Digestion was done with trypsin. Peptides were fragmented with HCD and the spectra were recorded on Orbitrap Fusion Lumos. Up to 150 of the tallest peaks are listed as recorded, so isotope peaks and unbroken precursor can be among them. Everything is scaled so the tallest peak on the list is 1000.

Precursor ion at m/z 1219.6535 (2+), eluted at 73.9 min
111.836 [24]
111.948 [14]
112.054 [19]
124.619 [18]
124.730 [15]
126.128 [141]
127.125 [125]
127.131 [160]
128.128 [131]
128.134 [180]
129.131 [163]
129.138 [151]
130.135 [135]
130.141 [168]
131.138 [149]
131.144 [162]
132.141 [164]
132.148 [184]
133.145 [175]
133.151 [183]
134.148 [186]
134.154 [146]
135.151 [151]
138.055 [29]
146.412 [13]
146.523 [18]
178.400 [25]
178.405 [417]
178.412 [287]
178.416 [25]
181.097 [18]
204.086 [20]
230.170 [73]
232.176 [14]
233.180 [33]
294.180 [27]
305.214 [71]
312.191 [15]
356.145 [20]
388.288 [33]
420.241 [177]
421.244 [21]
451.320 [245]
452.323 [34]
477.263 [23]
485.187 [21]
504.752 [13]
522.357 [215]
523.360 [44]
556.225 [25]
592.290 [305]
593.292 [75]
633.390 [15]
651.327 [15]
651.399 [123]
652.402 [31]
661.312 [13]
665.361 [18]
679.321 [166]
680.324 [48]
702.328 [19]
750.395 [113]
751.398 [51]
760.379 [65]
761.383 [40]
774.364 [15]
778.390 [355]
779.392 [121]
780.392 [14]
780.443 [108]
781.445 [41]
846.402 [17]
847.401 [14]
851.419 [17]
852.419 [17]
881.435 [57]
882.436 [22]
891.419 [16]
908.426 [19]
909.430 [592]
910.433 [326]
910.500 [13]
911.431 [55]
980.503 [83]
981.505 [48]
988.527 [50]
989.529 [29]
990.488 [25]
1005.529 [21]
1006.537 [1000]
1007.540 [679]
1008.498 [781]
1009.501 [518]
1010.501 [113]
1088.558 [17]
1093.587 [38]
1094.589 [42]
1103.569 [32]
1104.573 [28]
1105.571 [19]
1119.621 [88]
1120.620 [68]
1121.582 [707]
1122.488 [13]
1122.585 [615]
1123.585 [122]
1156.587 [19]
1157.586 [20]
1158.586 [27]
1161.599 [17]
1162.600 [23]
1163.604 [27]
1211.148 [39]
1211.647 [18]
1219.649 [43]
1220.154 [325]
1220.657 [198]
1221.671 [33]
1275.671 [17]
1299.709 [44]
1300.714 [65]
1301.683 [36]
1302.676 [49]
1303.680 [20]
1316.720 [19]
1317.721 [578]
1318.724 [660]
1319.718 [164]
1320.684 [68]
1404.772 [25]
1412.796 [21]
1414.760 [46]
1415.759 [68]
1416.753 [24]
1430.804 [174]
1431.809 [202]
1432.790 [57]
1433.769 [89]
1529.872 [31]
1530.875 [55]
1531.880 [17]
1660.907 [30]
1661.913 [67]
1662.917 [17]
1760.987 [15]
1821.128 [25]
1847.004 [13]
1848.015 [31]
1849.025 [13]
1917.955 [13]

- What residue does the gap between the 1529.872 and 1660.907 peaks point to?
  Taking the difference yields 131.035, in agreement with methionine (M), residue mass 131.040.

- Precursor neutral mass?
  The m/z less the proton mass (1.00728), all multiplied by 2, is 2437.292 Da.

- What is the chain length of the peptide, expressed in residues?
  It has 17 residues.

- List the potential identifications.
  [TMTpro]-DGDSVMVLPTIPEEEAK[TMTpro]
Estimated confidence: very high, 99%
Could also be: -

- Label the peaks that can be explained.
  451.320 (y1), 522.357 (y2), 651.399 (y3), 780.443 (y4), 1006.537 (y6), 1119.621 (y7), 1317.721 (y9), 1430.804 (y10), 1529.872 (y11), 1660.907 (y12), 1847.004 (y14), 420.241 (b1), 477.263 (b2), 592.290 (b3), 679.321 (b4), 778.390 (b5), 909.430 (b6), 1008.498 (b7), 1121.582 (b8), 633.390 (y3-H2O), 988.527 (y6-H2O), 1299.709 (y9-H2O), 1412.796 (y10-H2O), 661.312 (b4-H2O), 760.379 (b5-H2O), 891.419 (b6-H2O), 990.488 (b7-H2O), 1103.569 (b8-H2O), 1301.683 (b10-H2O), 1414.760 (b11-H2O), 651.327 (a4), 750.395 (a5), 881.435 (a6), 980.503 (a7), 1093.587 (a8), 1211.148 (parent-NH3^2+), 1219.649 (parent^2+), 294.180 (internal-LPT-H2O), 312.191 (internal-LPT), 356.145 (internal-PEE), 485.187 (internal-PEEE), 556.225 (internal-PEEEA), 305.214 (cleaved tag), 126.128 (reporter), 127.125 (reporter), 127.131 (reporter), 128.128 (reporter), 128.134 (reporter), 129.131 (reporter), 129.138 (reporter), 130.135 (reporter), 130.141 (reporter), 131.138 (reporter), 131.144 (reporter), 132.141 (reporter), 132.148 (reporter), 133.145 (reporter), 133.151 (reporter), 134.148 (reporter), 134.154 (reporter), 135.151 (reporter), 421.244 (b1 iso1), 452.323 (y1 iso1), 523.360 (y2 iso1), 593.292 (b3 iso1), 652.402 (y3 iso1), 680.324 (b4 iso1), 751.398 (a5 iso1), 761.383 (b5-H2O iso1), 779.392 (b5 iso1), 780.392 (b5 iso2), 781.445 (y4 iso1), 882.436 (a6 iso1), 910.433 (b6 iso1), 911.431 (b6 iso2), 981.505 (a7 iso1), 989.529 (y6-H2O iso1), 1007.540 (y6 iso1), 1009.501 (b7 iso1), 1010.501 (b7 iso2), 1094.589 (a8 iso1), 1104.573 (b8-H2O iso1), 1105.571 (b8-H2O iso2), 1120.620 (y7 iso1), 1122.585 (b8 iso1), 1123.585 (b8 iso2), 1211.647 (parent-NH3^2+ iso1), 1300.714 (y9-H2O iso1), 1302.676 (b10-H2O iso1), 1303.680 (b10-H2O iso2), 1318.724 (y9 iso1), 1319.718 (y9 iso2), 1415.759 (b11-H2O iso1), 1416.753 (b11-H2O iso2), 1431.809 (y10 iso1), 1530.875 (y11 iso1), 1531.880 (y11 iso2)

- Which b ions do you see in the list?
  b1, b2, b3, b4, b5, b6, b7 and b8.

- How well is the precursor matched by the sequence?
  m/z calculated: 1219.6526. Resulting error: +0.7 ppm.

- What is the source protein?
  Peroxiredoxin-6 (PRDX6, P30041), residues 183 to 199.

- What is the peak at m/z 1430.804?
  m/z 1430.804 is y10: the last 10 residues (LPTIPEEEAK), charge 1+.